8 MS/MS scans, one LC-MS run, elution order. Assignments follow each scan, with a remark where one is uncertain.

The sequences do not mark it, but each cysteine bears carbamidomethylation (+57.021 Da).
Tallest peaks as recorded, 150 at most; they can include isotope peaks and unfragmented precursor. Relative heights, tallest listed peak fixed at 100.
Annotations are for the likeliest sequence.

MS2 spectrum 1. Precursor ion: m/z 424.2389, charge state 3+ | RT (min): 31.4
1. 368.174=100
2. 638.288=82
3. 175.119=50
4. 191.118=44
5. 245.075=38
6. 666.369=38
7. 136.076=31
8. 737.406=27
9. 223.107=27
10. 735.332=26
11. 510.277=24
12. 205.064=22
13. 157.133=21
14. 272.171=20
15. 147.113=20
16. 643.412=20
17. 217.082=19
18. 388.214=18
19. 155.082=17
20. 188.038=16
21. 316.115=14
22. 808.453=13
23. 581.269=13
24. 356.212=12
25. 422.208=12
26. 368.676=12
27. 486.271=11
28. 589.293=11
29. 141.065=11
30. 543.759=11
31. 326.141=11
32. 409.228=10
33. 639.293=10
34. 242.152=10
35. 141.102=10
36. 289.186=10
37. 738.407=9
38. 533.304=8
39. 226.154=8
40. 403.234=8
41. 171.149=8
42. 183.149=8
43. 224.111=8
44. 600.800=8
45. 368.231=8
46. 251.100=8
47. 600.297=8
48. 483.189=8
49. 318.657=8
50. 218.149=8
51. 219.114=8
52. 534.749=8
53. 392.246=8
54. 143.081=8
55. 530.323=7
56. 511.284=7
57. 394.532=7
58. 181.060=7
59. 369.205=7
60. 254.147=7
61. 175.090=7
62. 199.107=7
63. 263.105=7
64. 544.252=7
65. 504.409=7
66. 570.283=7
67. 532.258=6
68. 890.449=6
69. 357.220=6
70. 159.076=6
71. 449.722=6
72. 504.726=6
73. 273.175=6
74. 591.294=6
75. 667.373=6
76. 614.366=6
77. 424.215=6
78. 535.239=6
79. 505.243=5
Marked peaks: none
Assignment: unknown

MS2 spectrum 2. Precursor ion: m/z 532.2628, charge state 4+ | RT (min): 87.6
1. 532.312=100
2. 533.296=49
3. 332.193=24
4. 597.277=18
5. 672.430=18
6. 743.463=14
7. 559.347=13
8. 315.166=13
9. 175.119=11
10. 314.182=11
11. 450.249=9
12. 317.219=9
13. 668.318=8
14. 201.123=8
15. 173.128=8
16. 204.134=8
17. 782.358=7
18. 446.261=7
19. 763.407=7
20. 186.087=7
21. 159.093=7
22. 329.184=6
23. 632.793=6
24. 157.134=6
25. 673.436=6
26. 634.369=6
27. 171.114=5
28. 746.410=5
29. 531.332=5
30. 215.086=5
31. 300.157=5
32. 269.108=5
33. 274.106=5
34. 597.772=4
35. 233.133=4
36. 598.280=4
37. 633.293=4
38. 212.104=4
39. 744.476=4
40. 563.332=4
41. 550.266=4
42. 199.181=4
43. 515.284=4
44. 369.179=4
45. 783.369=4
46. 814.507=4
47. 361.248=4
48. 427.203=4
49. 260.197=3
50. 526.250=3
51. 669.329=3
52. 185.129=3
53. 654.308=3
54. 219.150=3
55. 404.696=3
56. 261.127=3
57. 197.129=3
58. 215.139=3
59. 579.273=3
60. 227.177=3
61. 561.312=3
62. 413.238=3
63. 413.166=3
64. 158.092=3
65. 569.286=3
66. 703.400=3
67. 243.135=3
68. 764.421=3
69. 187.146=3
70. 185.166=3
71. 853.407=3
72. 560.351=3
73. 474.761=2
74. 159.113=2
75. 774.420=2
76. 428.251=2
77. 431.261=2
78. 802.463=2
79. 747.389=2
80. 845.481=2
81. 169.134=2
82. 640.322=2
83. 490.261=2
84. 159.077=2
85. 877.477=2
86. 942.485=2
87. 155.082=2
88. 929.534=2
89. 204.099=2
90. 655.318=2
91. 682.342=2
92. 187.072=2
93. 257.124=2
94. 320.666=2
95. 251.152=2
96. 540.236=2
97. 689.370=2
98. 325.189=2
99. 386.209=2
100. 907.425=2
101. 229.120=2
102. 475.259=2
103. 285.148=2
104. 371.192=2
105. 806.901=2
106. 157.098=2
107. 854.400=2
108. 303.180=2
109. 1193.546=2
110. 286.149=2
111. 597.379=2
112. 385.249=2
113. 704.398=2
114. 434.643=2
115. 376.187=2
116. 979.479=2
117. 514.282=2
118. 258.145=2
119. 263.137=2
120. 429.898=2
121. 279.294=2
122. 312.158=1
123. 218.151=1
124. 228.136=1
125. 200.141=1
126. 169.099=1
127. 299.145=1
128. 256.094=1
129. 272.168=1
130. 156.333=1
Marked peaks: none
Assignment: unassigned
Several fragments fit a peptide of similar m/z: MHGSLAANAALLEGIK/3 at m/z 532.62, with y2 at 260.197, b2 at 269.108, y3 at 317.219, y4 at 446.261, y5 at 559.347, b6 at 597.277, b7 at 668.318, y6 at 672.430, y7 at 743.463, b8 at 782.358, y8 at 814.507

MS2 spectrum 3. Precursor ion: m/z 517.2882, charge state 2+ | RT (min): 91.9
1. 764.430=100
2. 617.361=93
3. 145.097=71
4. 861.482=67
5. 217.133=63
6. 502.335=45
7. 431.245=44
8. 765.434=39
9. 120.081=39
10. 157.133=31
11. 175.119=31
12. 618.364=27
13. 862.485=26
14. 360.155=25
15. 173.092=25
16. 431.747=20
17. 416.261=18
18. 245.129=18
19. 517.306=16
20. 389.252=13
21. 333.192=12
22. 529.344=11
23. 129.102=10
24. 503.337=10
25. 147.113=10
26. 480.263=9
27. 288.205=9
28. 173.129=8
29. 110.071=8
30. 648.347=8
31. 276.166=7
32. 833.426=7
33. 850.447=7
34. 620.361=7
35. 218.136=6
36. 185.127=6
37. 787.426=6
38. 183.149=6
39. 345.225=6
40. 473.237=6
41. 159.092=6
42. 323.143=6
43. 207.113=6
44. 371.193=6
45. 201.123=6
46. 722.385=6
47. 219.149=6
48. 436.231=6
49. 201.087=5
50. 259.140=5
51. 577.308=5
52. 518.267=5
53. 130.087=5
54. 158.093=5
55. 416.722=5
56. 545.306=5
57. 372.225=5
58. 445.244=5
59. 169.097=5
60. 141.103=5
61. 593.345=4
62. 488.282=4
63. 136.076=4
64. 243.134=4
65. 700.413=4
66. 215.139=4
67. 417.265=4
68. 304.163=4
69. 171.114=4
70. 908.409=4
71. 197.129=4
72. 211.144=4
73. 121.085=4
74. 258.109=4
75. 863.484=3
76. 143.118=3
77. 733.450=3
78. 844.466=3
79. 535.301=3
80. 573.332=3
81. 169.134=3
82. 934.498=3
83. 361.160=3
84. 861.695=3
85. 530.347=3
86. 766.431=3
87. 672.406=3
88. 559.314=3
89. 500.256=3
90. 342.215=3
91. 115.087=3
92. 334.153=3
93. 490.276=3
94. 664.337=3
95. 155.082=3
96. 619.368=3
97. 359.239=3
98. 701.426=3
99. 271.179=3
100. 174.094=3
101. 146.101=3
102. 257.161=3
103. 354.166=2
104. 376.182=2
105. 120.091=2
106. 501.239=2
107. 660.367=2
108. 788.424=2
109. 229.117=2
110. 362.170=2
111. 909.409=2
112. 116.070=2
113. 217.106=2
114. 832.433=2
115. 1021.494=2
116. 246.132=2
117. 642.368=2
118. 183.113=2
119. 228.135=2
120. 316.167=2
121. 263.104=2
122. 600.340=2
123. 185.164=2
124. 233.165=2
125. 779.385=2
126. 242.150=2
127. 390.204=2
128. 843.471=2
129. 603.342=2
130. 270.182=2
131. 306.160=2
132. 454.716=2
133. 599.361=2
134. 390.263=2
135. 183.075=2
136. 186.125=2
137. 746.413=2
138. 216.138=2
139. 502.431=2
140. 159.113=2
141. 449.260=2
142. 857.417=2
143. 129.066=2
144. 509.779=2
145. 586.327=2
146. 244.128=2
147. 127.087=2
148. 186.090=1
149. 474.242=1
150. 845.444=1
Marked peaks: immonium F at 120.081, immonium F M+1 at 121.085, int(AP-CO) at 141.103, a2 at 145.097, a2 M+1 at 146.101, b2-H2O at 155.082, y1-NH3 at 158.093, int(AP) at 169.097, b2 at 173.092, b2 M+1 at 174.094, y1 at 175.119, int(LT-H2O) at 197.129, int(DI-CO) at 201.123, int(LT) at 215.139, int(PF-CO) at 217.133, int(PF-CO) M+1 at 218.136, int(DI) at 229.117, a3 at 242.150, int(PF) at 245.129, int(PF) M+1 at 246.132, y2-NH3 at 259.140, int(FD) at 263.104, y2 at 276.166, int(APF) at 316.167, int(PFD) at 360.155, int(PFD) M+1 at 361.160, y3-NH3 at 372.225, y3 at 389.252, y7^2 at 431.245, y7^2 M+1 at 431.747, int(PFDI) at 473.237, int(PFDI) M+1 at 474.242, y4 at 502.335, y4 M+1 at 503.337, int(PFDIL) at 586.327, y5-NH3 at 600.340, y5 at 617.361, y5 M+1 at 618.364, y5 M+2 at 619.368, y6-H2O at 746.413, y6 at 764.430, y6 M+1 at 765.434, y6 M+2 at 766.431, y7-H2O at 843.471, y7 at 861.482, y7 M+1 at 862.485, y7 M+2 at 863.484
Assignment: TAPFDILTR [0.99]
Mass error: +1.4 ppm; Bonds covered: 7 of 8; Protein: Transcriptional regulator of the RpiR family (Rmet_4771, Q1LDZ3); Protein's organism: Cupriavidus metallidurans
Probably co-isolated: ALQEIFWK/2 at m/z 517.79, with y1 at 147.113, b2 at 185.127, y2 at 333.192, y3 at 480.263, y4 at 593.345, y5 at 722.385, y6 at 850.447

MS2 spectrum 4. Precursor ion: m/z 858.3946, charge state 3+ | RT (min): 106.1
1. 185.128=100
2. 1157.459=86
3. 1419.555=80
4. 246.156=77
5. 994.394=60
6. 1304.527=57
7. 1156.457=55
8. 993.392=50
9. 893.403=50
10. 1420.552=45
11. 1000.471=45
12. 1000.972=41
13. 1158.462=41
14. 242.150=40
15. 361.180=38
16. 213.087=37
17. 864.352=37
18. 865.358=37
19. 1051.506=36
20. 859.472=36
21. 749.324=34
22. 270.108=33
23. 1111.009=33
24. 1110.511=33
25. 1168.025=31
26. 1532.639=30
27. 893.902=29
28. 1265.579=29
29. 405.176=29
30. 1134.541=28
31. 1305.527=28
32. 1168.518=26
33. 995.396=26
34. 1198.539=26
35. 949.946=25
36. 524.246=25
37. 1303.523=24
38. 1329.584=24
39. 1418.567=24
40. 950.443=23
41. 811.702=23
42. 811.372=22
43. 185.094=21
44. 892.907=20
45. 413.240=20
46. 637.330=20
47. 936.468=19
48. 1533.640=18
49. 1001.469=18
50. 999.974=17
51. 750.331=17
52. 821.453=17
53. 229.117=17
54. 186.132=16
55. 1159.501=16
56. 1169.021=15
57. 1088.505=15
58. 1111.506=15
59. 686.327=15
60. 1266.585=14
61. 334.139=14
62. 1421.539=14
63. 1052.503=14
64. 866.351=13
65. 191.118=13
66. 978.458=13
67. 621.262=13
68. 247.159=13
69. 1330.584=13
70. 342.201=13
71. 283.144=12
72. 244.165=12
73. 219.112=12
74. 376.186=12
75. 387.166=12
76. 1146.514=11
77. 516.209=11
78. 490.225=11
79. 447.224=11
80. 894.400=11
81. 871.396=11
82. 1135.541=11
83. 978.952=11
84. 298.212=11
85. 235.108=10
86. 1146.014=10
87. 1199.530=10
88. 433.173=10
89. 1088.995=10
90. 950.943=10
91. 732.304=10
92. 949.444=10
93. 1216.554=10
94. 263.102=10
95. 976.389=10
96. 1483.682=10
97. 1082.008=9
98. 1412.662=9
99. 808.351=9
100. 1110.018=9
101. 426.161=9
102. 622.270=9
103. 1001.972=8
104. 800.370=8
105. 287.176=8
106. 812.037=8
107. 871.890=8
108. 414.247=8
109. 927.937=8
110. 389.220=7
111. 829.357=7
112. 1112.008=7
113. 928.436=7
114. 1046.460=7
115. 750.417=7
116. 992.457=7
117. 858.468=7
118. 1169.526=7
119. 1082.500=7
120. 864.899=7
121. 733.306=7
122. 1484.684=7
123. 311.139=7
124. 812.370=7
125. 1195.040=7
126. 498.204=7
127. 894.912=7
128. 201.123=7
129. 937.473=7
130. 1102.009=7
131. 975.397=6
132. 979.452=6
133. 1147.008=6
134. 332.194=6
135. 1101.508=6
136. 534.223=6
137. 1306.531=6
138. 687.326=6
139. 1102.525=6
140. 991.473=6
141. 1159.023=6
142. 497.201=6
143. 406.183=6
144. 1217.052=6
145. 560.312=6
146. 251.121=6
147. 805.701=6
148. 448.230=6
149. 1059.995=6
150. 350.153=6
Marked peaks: none
Assignment: not identified
Several fragments fit a peptide of similar m/z: ALLDFYEDQMEDAR/2 at m/z 858.38, with b2 at 185.128, y2 at 246.156, b3 at 298.212, y3 at 361.180, b4 at 413.240, y4 at 490.225, b5 at 560.312, y5 at 621.262, y6 at 749.324, y7 at 864.352, y8 at 993.392, y9 at 1156.457, y10 at 1303.523

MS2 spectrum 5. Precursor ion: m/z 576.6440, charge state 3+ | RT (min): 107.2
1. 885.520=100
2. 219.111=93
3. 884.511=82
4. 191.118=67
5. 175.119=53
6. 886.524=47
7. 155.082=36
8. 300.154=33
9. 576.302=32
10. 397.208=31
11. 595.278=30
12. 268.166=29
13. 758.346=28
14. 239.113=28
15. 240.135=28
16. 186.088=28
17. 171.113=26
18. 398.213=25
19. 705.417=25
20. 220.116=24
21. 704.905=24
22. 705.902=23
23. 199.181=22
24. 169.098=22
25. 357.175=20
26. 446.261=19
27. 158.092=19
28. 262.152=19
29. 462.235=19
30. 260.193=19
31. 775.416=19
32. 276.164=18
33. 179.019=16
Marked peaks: none
Assignment: no peptide assigned

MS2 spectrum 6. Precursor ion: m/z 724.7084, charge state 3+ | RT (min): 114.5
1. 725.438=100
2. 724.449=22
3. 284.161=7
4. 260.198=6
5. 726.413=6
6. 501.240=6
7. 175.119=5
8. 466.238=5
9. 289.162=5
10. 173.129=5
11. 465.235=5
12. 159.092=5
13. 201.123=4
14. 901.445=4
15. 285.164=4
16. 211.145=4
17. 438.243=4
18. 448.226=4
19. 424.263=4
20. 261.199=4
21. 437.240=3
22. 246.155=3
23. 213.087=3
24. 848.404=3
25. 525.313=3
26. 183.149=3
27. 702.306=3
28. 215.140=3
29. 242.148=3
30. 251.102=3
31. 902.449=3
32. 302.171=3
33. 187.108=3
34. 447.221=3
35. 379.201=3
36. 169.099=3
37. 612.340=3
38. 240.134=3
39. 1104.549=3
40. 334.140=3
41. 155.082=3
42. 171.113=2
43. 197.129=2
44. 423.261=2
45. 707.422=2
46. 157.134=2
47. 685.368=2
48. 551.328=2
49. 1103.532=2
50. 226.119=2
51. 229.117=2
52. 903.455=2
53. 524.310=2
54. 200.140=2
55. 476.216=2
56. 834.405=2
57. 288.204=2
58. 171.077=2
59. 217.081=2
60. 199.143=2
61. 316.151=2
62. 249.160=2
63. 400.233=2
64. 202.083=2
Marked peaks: none
Assignment: not identified

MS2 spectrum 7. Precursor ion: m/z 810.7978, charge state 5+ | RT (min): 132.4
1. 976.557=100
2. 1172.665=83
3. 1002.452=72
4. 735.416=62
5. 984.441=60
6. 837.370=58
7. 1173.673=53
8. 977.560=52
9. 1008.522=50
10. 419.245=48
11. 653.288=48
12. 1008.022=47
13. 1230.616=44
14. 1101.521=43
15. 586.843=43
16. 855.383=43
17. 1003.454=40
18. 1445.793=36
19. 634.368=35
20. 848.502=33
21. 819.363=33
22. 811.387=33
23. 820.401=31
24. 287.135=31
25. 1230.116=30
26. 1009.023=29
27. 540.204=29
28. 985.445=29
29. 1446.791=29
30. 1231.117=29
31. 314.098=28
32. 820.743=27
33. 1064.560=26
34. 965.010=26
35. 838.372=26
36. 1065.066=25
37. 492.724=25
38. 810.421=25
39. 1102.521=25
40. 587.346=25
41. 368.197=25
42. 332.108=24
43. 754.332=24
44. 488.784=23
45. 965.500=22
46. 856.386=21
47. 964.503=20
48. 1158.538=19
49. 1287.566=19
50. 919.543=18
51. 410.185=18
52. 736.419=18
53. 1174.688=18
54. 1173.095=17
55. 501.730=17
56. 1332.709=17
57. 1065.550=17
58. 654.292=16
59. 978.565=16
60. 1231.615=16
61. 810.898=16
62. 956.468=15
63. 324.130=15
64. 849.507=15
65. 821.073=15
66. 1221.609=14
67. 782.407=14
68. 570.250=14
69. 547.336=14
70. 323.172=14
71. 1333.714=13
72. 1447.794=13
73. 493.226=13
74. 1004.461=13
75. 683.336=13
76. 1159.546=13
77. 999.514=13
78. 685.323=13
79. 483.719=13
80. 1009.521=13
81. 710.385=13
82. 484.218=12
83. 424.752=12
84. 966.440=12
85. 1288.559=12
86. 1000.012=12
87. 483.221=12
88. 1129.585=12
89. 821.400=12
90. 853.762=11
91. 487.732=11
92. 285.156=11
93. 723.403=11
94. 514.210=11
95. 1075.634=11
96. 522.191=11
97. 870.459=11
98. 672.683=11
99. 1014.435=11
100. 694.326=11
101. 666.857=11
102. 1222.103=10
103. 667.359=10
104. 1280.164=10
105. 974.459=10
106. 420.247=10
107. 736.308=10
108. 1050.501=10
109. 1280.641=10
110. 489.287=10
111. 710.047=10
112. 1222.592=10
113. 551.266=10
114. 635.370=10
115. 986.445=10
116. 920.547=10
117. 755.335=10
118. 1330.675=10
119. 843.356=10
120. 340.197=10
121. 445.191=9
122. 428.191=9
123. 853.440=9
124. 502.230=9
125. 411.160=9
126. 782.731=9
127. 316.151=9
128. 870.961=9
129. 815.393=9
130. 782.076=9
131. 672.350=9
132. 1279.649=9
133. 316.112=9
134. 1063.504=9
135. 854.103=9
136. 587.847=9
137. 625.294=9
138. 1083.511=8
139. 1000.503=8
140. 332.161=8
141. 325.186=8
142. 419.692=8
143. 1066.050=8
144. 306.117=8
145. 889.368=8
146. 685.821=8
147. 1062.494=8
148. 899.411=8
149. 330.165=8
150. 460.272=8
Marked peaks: none
Assignment: no confident match

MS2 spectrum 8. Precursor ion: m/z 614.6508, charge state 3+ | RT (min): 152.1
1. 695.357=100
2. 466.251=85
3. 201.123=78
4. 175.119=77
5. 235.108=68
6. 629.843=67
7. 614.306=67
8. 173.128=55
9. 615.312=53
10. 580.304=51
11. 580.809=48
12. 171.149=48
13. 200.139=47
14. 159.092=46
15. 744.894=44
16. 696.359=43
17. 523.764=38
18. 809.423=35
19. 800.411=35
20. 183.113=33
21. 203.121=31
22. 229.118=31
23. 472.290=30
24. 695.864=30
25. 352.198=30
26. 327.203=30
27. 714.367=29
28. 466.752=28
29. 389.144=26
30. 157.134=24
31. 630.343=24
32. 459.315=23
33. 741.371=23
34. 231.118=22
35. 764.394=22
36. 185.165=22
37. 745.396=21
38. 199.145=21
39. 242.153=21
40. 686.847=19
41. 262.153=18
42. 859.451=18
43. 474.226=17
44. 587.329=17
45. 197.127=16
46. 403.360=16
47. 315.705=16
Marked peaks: none
Assignment: no confident match

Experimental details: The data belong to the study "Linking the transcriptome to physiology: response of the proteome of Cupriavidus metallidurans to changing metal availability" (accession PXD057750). The sample was prepared from Cupriavidus metallidurans CH34. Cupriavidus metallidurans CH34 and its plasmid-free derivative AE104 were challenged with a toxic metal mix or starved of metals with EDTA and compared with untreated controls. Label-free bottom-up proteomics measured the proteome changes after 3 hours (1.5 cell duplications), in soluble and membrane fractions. Recorded for this sample: medium: Tris-buffered mineral salt medium with sodium gluconate. Digestion enzyme: trypsin. MS instrument: Orbitrap Exploris 480 | fragmentation: HCD.